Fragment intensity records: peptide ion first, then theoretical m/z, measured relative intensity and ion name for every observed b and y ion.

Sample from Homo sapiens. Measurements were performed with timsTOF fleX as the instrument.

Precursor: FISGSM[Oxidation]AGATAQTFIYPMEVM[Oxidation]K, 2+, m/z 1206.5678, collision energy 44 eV
710.32:0.614 = b7+
750.35:0.737 = y6+
838.38:0.544 = b9+
913.42:0.860 = y7+
1010.46:0.877 = b11+
1026.50:1.000 = y8+
1138.52:0.386 = b12+
1274.62:0.544 = y10+

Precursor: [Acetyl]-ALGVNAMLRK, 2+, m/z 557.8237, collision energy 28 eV
618.38:0.654 = y5+
732.42:1.000 = y6+
831.49:0.404 = y7+
888.51:0.423 = y8+
968.53:0.789 = b9+
1001.59:0.923 = y9+

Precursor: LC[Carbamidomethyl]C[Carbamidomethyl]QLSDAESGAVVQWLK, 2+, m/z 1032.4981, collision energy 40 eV
260.20:1.000 = y2+
562.21:1.000 = b4+
673.40:0.750 = y5+
762.33:0.883 = b6+
772.47:0.367 = y6+
877.35:0.617 = b7+
900.53:0.400 = y8+
987.56:0.833 = y9+
1077.43:0.567 = b9+
1164.47:0.567 = b10+
1187.64:0.750 = y11+
1302.67:0.250 = y12+

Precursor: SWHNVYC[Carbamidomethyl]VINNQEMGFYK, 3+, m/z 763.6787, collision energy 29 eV
310.18:0.135 = y2+
411.18:0.276 = b3+
451.71:0.583 = y7++
474.20:0.442 = b7++
508.73:0.724 = y8++
514.27:0.215 = y4+
523.73:0.405 = b8++
580.27:0.251 = b9++
622.29:0.368 = y10++
624.29:0.190 = b5+
637.29:0.417 = b10++
645.31:0.399 = y5+
671.83:0.350 = y11++
694.31:0.454 = b11++
758.34:1.000 = b12++
774.35:0.282 = y6+
787.35:0.374 = b6+
822.86:0.810 = b13++
902.41:0.061 = y7+
947.38:0.251 = b7+
990.43:0.319 = b16++
1016.45:0.288 = y8+
1046.45:0.552 = b8+
1130.49:0.552 = y9+
1243.58:0.282 = y10+
1273.58:0.141 = b10+
1342.65:0.190 = y11+

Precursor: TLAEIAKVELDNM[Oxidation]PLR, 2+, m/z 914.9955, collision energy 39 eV
385.26:0.525 = y3+
415.22:0.446 = b4+
528.30:0.188 = b5+
599.34:0.693 = b6+
646.33:1.000 = y5+
727.43:0.634 = b7+
826.50:0.653 = b8+
874.45:0.099 = y7+
1003.49:0.624 = y8+
1183.66:0.119 = b11+
1230.65:0.416 = y10+
1414.77:0.297 = y12+